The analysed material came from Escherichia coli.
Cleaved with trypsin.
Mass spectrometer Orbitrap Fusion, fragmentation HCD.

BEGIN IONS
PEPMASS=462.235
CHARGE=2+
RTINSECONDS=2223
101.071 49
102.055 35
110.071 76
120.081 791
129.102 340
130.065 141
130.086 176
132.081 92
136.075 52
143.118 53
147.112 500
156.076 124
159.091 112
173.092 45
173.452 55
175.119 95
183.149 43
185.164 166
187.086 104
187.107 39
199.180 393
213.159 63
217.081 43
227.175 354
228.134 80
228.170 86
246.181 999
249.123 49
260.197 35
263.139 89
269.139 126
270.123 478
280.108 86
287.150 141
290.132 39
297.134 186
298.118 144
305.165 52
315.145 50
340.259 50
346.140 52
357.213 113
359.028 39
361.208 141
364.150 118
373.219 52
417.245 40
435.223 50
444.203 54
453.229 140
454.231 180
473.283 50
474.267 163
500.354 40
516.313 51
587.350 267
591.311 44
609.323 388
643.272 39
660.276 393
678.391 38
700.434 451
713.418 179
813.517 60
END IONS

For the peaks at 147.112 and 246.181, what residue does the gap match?
Taking the difference yields 99.069, in agreement with valine (V), residue mass 99.068.

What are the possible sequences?
* QWFTDVK - fairly confident, 95%

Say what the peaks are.
246.181 (y2), 120.081 (F immonium), 147.112 (y1), 660.276 (b5-H2O), 609.323 (y5), 129.102 (y1-H2O), 297.134 (b2-H2O), 130.086 (y1-NH3), 298.118 (b2-NH3), 361.208 (y3), 287.150 (a2), 453.229 (precursor-H2O++), 364.150 (int(FTD)), 159.091 (W immonium), 228.170 (y2-H2O), 444.203 (b3-H2O), 305.165 (y5++), 346.140 (int(FTD-H2O)), 315.145 (b2), 249.123 (int(FT)), 101.071 (a1), 591.311 (y5-H2O), 217.081 (int(TD))

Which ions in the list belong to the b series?
b2.

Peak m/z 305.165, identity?
The peak at m/z 305.165 belongs to y5++, i.e. the last 5 residues (FTDVK), charge 2+.

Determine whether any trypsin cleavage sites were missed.
Count: 0.